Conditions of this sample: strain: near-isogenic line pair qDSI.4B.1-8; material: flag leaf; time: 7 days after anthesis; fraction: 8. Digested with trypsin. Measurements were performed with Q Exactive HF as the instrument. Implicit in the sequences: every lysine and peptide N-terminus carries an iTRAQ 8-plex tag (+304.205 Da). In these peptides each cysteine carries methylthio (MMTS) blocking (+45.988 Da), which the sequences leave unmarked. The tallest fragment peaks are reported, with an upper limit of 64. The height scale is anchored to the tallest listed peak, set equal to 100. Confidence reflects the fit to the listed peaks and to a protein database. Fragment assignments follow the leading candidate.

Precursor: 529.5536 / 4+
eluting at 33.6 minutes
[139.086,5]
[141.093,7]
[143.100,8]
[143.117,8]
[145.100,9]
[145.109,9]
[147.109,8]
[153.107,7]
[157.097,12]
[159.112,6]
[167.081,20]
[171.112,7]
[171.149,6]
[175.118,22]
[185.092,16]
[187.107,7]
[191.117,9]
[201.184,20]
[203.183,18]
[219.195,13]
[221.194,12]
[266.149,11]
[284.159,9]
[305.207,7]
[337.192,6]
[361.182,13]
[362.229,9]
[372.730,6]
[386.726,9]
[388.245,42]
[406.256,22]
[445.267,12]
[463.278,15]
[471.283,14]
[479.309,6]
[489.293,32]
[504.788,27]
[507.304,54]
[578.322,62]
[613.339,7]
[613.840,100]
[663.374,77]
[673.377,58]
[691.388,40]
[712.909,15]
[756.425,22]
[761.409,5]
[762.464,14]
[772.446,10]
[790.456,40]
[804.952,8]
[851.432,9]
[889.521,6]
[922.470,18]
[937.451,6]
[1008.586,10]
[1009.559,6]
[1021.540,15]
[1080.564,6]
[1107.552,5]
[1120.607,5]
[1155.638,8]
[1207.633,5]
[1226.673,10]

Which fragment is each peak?
internal-VA-CO 143.117, internal-PS-CO 157.097, internal-SV-CO 159.112, internal-PS-H2O 167.081, internal-VA 171.112, y1 175.118, internal-PS 185.092, internal-SV 187.107, internal-PSV-H2O 266.149, internal-PSV 284.159, y3 361.182, b1 406.256, a2 479.309, b2-H2O 489.293, y6 2+ 504.788, b2 507.304, y7 2+ 578.322, y8 2+ 613.840, y9 2+ 663.374, b4-H2O 673.377, b4 691.388, y10 2+ 712.909, y11 2+ 756.425, a5 762.464, b5-H2O 772.446, b5 790.456, y12 2+ 804.952, b6 889.521, y7 1155.638, y8 1226.673

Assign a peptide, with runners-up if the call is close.
TTPSVVAFSQKGER
Reliability: firm

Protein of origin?
Heat shock 70 kDa protein, mitochondrial (LOC123070845, A0A9R1JV72), residues 85 to 98 (not unique: other genes encoding it, 3).

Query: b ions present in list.
b1, b2, b4, b5 and b6.